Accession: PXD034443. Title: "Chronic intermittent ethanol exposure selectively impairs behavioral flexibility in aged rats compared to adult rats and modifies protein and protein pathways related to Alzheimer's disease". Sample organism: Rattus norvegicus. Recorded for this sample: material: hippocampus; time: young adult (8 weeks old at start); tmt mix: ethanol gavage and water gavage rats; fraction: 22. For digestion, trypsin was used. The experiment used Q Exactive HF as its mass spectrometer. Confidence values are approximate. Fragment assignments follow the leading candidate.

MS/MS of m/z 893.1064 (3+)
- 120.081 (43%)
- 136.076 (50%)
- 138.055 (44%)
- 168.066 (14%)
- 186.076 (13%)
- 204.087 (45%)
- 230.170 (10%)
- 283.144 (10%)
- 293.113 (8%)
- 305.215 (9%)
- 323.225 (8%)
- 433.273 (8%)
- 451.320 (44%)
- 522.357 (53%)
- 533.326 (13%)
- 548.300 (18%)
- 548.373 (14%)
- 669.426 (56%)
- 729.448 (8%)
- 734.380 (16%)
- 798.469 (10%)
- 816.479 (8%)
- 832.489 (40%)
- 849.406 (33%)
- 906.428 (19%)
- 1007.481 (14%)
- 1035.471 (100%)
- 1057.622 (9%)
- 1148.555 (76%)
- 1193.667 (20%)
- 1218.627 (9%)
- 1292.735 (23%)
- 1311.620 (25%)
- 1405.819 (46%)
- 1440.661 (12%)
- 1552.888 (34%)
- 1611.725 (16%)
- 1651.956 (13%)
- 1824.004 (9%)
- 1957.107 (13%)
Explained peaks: 120.081 [immonium F], 136.076 [immonium Y], 293.113 [int YE], 305.215 [intact tag], 433.273 [b1], 451.320 [y1], 522.357 [y2], 548.300 [b2], 669.426 [y3], 734.380 [b3], 832.489 [y4], 849.406 [b4], 906.428 [b5], 1007.481 [a6], 1035.471 [b6], 1148.555 [b7], 1311.620 [b8], 1440.661 [b9], 1611.725 [b11]
Ranking:
- [+304.2071]-QDWDGELYENGSFYFAK[+304.2071] - firm, 99%
Mods: a TMTpro tag on the N-terminus and a TMTpro tag on K17 | Precursor error: -0.7 ppm | Backbone bonds with an ion: 14 of 16 | Protein's organism: Rattus norvegicus | Observed mass: 2676.297 Da | Order taken from the database: N10-G11, S12-F13